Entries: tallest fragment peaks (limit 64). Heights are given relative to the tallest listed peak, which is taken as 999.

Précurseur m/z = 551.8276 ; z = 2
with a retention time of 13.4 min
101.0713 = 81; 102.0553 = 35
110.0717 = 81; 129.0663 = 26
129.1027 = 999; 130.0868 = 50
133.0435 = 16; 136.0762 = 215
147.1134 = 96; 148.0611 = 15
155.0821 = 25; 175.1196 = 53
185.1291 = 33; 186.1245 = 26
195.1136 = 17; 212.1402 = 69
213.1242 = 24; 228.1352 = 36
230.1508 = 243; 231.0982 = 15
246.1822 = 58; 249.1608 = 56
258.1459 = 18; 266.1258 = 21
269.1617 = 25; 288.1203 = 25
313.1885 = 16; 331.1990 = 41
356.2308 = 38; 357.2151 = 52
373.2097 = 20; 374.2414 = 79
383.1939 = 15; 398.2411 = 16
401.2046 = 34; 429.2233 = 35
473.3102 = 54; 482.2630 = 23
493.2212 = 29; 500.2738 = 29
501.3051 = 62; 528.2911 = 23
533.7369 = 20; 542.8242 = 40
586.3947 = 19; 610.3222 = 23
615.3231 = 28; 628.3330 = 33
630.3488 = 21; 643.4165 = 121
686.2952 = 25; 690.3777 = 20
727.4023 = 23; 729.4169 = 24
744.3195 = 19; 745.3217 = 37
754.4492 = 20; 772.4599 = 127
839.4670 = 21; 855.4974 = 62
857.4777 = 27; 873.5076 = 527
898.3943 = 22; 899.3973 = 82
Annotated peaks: y1 +K at 147.1134, y2 +V at 246.1822, y3 +Q at 374.2414, y4 +V at 473.3102, y5 +L at 586.3947, y6 +G at 643.4165, y7 +E at 772.4599, y8 +T at 873.5076, y9++ +K at 501.3051, b2 +TK at 230.1508, b3 +T at 331.1990, b6 +EGL at 630.3488, b7 +V at 729.4169, b8 +Q at 857.4777, y1-H2O at 129.1027, y1-NH3 at 130.0868, y3-H2O at 356.2308, y3-NH3 at 357.2151, y7-H2O at 754.4492, y8-H2O at 855.4974, b2-H2O at 212.1402, b2-NH3 at 213.1242, b3-H2O at 313.1885, b8-H2O at 839.4670, prec-H2O++ at 542.8242, int(VQ) at 228.1352, int(TE) at 231.0982, int(TEG) at 288.1203, int(GLVQ) at 398.2411, int(TEGL) at 401.2046, Imm-Q at 101.0713, Imm-E at 102.0553
Shortlist:
* TKTEGLVQVK: 0.99
PTMs: none
Calculated monoisotopic mass: 1101.6394 Da
Precursor mass error: +1.2 ppm
Bonds covered: 9 of 9
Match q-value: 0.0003
Protein match: Complement factor I (Cfi, Q61129)
Residues: 124-133
Order not shown by the fragments: none

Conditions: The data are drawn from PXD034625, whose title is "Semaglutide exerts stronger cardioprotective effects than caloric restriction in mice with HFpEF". Taxonomy: Mus musculus. Sample details: material: blood plasma. Protein digestion was performed with trypsin. Peptide fragmentation: HCD.